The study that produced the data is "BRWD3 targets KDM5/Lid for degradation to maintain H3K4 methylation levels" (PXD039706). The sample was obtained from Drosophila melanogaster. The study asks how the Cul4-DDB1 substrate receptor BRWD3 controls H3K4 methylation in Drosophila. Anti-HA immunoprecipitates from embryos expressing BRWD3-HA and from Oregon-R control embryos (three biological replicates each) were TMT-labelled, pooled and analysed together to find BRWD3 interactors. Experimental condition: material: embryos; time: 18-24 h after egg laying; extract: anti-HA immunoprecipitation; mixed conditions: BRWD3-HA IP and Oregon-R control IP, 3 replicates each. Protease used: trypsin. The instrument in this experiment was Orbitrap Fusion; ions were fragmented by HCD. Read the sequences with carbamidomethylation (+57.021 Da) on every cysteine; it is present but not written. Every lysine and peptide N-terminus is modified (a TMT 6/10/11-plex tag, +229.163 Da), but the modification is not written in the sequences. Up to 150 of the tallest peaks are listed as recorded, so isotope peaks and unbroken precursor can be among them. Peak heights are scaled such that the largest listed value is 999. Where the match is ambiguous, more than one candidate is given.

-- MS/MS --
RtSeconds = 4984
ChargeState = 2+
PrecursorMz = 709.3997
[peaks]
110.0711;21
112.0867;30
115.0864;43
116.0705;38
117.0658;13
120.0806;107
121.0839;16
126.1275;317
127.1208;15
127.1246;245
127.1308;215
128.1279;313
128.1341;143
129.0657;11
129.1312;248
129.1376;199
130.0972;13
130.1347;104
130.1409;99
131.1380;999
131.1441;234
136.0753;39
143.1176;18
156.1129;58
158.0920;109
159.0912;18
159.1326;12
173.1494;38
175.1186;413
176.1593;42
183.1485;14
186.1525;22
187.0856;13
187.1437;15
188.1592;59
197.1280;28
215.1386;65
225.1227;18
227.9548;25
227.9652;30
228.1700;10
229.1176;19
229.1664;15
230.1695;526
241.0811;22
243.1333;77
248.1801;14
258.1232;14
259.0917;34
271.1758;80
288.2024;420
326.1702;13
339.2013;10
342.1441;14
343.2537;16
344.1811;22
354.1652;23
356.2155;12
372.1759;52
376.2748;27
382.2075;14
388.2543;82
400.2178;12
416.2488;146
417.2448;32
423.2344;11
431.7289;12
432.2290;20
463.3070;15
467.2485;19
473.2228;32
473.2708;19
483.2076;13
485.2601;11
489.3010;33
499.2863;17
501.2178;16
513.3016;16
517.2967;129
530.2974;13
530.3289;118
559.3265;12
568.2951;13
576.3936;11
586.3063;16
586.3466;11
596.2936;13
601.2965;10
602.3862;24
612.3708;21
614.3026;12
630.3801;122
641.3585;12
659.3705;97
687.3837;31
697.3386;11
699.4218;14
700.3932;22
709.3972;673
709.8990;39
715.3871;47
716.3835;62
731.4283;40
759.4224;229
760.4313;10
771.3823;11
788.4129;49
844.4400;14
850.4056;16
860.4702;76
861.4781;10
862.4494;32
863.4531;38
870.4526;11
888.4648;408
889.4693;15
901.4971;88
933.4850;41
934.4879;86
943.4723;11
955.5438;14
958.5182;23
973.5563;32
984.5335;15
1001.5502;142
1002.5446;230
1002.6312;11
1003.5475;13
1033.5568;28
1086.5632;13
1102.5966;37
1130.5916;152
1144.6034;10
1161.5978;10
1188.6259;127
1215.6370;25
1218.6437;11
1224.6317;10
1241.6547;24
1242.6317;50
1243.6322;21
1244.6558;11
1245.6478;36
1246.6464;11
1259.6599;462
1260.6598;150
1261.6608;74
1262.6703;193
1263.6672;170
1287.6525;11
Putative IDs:
* WTIEELELR | confident
Modified residues: only the fixed ones
Elemental formula: C62[13C]4H105N14[15N]O19
Explained intensity: 74%
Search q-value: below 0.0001
From protein: Tiggrin (Tig, Q9VMD9)
Residues: 1617-1625
Labelled peaks: {"112.0867": "immonium R-NH3", "126.1275": "reporter ion", "127.1208": "reporter ion", "127.1246": "reporter ion", "127.1308": "reporter ion", "128.1279": "reporter ion", "128.1341": "reporter ion", "129.1312": "reporter ion", "129.1376": "reporter ion", "130.1347": "reporter ion", "130.1409": "reporter ion", "131.1380": "reporter ion", "131.1441": "reporter ion", "158.0920": "y1-NH3", "159.0912": "immonium W", "175.1186": "y1", "187.1437": "internal TI-CO", "197.1280": "internal TI-H2O", "215.1386": "internal TI", "225.1227": "internal IE-H2O", "230.1695": "intact tag", "241.0811": "internal EE-H2O", "243.1333": "internal IE", "259.0917": "internal EE", "271.1758": "y2-NH3", "288.2024": "y2", "326.1702": "internal TIE-H2O", "344.1811": "internal TIE", "354.1652": "internal IEE-H2O", "356.2155": "internal LEL", "372.1759": "internal IEE", "388.2543": "a1", "400.2178": "y3-NH3", "416.2488": "b1", "417.2448": "y3", "473.2228": "internal TIEE", "485.2601": "internal IEEL", "489.3010": "a2", "499.2863": "b2-H2O", "501.2178": "internal EELE", "513.3016": "y4-NH3", "517.2967": "b2", "530.3289": "y4", "602.3862": "a3", "612.3708": "b3-H2O", "630.3801": "b3", "641.3585": "y5-H2O", "659.3705": "y5", "700.3932": "parent-H2O(2+)", "709.3972": "parent(2+)", "709.8990": "parent(2+)+i", "731.4283": "a4", "759.4224": "b4", "760.4313": "b4+i", "771.3823": "y6-NH3", "788.4129": "y6", "860.4702": "a5", "861.4781": "a5+i", "870.4526": "b5-H2O", "888.4648": "b5", "889.4693": "b5+i", "901.4971": "y7", "973.5563": "a6", "984.5335": "y8-H2O", "1001.5502": "b6", "1002.5446": "y8", "1003.5475": "y8+i", "1102.5966": "a7", "1130.5916": "b7"}